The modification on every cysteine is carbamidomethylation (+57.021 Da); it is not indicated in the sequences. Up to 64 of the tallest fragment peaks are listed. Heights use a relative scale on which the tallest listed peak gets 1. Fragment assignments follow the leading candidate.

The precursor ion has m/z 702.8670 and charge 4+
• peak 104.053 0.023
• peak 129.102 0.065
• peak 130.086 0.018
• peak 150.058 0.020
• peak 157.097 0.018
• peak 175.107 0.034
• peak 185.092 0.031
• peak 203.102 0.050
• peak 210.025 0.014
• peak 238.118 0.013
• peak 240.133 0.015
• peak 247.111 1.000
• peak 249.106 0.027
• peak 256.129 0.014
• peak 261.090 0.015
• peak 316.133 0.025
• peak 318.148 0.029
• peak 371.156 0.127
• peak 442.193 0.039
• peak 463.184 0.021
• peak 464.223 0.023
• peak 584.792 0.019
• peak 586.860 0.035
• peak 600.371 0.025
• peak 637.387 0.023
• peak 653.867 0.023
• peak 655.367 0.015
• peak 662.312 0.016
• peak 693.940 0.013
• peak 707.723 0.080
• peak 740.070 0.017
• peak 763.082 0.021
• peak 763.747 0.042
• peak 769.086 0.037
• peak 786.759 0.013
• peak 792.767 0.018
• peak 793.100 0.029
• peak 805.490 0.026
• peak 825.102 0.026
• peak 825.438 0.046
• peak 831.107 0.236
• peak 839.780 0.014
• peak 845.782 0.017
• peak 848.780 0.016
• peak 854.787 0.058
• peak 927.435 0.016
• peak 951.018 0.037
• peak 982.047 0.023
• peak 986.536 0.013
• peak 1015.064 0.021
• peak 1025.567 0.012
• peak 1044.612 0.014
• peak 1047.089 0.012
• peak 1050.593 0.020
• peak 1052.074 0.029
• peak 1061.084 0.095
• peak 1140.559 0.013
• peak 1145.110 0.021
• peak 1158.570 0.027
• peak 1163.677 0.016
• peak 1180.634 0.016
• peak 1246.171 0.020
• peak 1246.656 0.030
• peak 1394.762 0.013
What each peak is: 247.11 -> y2, 831.11 -> b25+++, 371.16 -> int. PSAD, 1061.08 -> b21++, 707.72 -> b21+++, 854.79 -> b26+++, 203.10 -> b2, 442.19 -> int. PSADA, 769.09 -> b23+++, 175.11 -> a2, 185.09 -> b2-H2O, 1052.07 -> b21-H2O++, 318.15 -> y3, 793.10 -> b24+++ 13C, 316.13 -> b3-H2O, 104.05 -> immonium M, 464.22 -> b9++, 982.05 -> b19++, 463.18 -> b4, 150.06 -> y1, 584.79 -> b11++, 792.77 -> b24+++, 740.07 -> b22+++, 662.31 -> b6, 927.44 -> b9, 261.09 -> int. ME, 256.13 -> int. SAP, 238.12 -> int. SAP-H2O, 1025.57 -> b20++
Rank 1: TTMEKAGAHLQGGAKRVIISAPSADAPM
Chance of being right: 99%
Modifications: none
Formula: C119H202N36O38S2
Calculated mass: 2807.4422 Da
Intensity explained: 73%
Backbone bonds with an ion: 14 of 27
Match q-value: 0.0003
Protein: Glyceraldehyde-3-phosphate dehydrogenase (GAPDH, P04406)
Residues: 103-130
Protein's organism: Homo sapiens
Observed mass: 2807.439 Da
Peptide ends: one end was not made by the enzyme

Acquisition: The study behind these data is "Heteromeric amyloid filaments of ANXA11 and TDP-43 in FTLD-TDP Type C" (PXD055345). The sample material stems from Homo sapiens. Sample details: material: prefrontal cortex, sarkosyl-insoluble filament extract; clinical group: FTLD-TDP type C; extract: sarkosyl-insoluble, chymotrypsin digest; fraction: 1. Digestion enzyme: chymotrypsin. Instrument: Q Exactive Plus (fragmentation by HCD).